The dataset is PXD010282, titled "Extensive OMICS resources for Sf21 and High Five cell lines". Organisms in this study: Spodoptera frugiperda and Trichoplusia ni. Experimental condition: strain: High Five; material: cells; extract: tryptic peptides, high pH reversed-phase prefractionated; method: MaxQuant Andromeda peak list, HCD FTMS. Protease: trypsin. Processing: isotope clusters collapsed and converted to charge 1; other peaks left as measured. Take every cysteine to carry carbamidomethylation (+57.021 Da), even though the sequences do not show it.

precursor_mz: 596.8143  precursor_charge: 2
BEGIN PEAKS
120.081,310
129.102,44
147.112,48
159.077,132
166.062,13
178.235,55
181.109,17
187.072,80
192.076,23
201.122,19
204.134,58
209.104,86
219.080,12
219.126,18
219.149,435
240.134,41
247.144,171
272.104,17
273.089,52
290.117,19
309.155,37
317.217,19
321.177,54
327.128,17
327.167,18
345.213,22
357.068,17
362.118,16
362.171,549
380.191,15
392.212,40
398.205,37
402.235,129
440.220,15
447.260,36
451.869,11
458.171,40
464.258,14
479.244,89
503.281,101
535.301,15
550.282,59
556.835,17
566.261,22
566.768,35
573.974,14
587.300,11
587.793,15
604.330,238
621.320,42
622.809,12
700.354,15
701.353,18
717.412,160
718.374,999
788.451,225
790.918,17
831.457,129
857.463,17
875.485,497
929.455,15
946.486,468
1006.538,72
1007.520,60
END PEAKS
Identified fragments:
m/z 147.112: y1 +K
m/z 321.177: y3 +SS
m/z 392.212: y4 +A
m/z 479.244: y5 +S
m/z 550.282: y6 +A
m/z 621.320: y7 +A
m/z 718.374: y8 +P
m/z 831.457: y9 +L
m/z 946.486: y10 +D
m/z 247.144: b2 +FV
m/z 362.171: b3 +D
m/z 129.102: y1-H2O
m/z 701.353: y8-NH3
m/z 929.455: y10-NH3
m/z 219.149: a2
m/z 159.077: int AS
m/z 240.134: int PAA
m/z 327.167: int PAAS
m/z 398.205: int PAASA
m/z 120.081: imm. F
Candidate sequences:
1. FVDLPAASASSK - 99%
Modifications: none
Calculated mass: 1191.6136 Da
Precursor mass error: +0.4 ppm
Intensity explained: 61%
Bonds covered: 9 of 11
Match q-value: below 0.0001
Protein match: Vacuolar protein sorting-associated protein 13 (LOC113507727, A0A7E5X254)
Position in protein: 1249-1260
Protein's organism: Trichoplusia ni
Measured neutral mass: 1191.614 Da